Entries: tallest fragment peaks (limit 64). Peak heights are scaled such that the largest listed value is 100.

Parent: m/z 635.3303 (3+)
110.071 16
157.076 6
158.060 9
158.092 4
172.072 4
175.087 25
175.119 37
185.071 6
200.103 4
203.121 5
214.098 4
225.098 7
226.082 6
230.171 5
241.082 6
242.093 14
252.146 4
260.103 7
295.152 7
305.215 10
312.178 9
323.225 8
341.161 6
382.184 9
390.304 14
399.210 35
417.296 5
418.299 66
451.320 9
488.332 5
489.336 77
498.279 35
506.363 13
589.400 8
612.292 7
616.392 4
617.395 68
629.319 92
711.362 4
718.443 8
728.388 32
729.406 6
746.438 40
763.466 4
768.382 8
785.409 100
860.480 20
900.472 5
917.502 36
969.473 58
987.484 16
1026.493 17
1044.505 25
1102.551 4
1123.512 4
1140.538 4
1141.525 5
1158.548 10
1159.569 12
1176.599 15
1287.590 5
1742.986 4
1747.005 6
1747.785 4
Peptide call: [TMTpro]-LAQENGW[Oxidation]GVMVSHR
Estimated probability: 0.99
PTMs: a TMTpro tag on the N-terminus and oxidation on W7
Formula: C76[13C]7H131N23[15N]2O24S
Monoisotopic mass: 1902.9695 Da
Matched intensity: 85%
Cleavages seen: 13 of 13
Protein match: Gamma-enolase (Eno2, P07323)
Residues: 359-372
Peak identities:
- Imm-H, 110.071
- y1-NH3, 158.092
- internal NG, 172.072
- y1, 175.119
- internal AQ, 200.103
- internal SH, 225.098
- internal GW[Oxidation], 260.103
- y2-NH3, 295.152
- intact tag, 305.215
- y2, 312.178
- y3-NH3, 382.184
- a1, 390.304
- y3, 399.210
- b1, 418.299
- b2, 489.336
- y4, 498.279
- a3, 589.400
- y5-NH3, 612.292
- b3, 617.395
- y5, 629.319
- y6-NH3, 711.362
- a4, 718.443
- y6, 728.388
- b4-NH3, 729.406
- b4, 746.438
- y7-NH3, 768.382
- y7, 785.409
- b5, 860.480
- b6-NH3, 900.472
- b6, 917.502
- y8-H2O, 969.473
- y8, 987.484
- y9-H2O, 1026.493
- y9, 1044.505
- b7-NH3, 1102.551
- y10-H2O, 1140.538
- y10-NH3, 1141.525
- y10, 1158.548
- b8-NH3, 1159.569
- b8, 1176.599
- y11, 1287.590

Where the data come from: The sample originates from Rattus norvegicus. Proteins were digested with trypsin. The peptides were measured on Q Exactive HF.